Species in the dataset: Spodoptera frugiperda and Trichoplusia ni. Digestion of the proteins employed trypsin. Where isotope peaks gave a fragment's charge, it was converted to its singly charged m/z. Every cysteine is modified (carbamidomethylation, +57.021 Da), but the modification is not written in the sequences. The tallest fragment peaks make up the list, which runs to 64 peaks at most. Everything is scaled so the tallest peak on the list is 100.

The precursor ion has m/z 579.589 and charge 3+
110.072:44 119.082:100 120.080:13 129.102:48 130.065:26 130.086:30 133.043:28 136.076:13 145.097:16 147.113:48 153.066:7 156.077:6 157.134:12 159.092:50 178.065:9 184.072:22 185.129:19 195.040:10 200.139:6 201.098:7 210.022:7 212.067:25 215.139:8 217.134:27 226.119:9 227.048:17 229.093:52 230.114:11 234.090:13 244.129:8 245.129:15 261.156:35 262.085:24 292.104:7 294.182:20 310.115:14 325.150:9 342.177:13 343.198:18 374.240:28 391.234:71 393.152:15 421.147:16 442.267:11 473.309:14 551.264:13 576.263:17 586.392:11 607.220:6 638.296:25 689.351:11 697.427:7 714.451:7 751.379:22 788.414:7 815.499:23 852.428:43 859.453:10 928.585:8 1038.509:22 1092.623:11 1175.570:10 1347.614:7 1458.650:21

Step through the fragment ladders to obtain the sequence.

The precursor at m/z 579.589 with charge 3+ has a neutral mass of 1735.745 Da.

Reading the y ions from the C-terminus, with water plus a proton (19.018) as the start:
y1 147.113: +128.095 = K
y2 294.182: +147.069 = F
y3 391.234: +97.052 = P
y4 551.264: +160.030 = C(+57.02)
y5 638.296: +87.032 = S
y6 751.379: +113.083 = L/I
y7 852.428: +101.049 = T
y8 1038.509: +186.081 = W
y9 1175.570: +137.061 = H
y11 1347.614: +172.044 = a gap, perhaps D + G
Last y ion to MH+: 389.14 = an open gap

Together the steps give {389.14}{172.044}HWTLSCPFK, with each open stretch written as its mass. Each L may be isoleucine.

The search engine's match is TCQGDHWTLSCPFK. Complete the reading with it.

- TC(cam)Q: calculated 389.137, observed 389.14
- GD: calculated 172.048, observed 172.044
Its calculated mass is 1735.745 Da, and the precursor gives 1735.745.

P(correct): 0.99
Assigned peaks:
147.113: y1
294.182: y2
391.234: y3
551.264: y4
638.296: y5
751.379: y6
852.428: y7
1038.509: y8
1175.570: y9
1347.614: y11
262.085: b2
129.102: y1-H2O
130.086: y1-NH3
1458.650: y12-NH3
234.090: a2
310.115: internal GDH
110.072: imm H
120.080: imm F
133.043: imm C(cam)
159.092: imm W